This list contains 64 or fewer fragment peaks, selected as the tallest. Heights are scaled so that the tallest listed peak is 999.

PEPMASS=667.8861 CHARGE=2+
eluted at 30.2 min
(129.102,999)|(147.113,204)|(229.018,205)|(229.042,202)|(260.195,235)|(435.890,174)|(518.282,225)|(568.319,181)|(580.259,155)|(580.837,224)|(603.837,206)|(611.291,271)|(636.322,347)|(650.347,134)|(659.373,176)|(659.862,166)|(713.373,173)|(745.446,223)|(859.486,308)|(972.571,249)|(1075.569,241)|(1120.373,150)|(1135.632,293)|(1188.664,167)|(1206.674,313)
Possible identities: {"KAYINKVEELK": "high, 99%"}
Elemental formula: C61H103N15O18; Theoretical neutral mass: 1333.7606 Da; Share of listed intensity explained: 65%; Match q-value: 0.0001; Protein match: Acyl-CoA-binding protein (DBI, P07108); Residues: 72-82; Taxon: Homo sapiens; Residues the ladder does not order: K6-V7
Peak annotations: 129.102 y1-H2O; 147.113 y1; 260.195 y2; 518.282 y4; 568.319 y9 2+; 603.837 y10 2+; 659.373 parent-NH3 2+; 745.446 y6; 859.486 y7; 972.571 y8; 1075.569 b9; 1135.632 y9; 1188.664 b10; 1206.674 y10

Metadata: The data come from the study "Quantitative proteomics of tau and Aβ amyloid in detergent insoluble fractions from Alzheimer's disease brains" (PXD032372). Sampled organism(s): Homo sapiens. Conditions of this sample: material: frontal cortex; clinical group: Alzheimer's disease. The sample was digested using Lys-N. Fragmentation by HCD; spectra measured on Orbitrap Eclipse.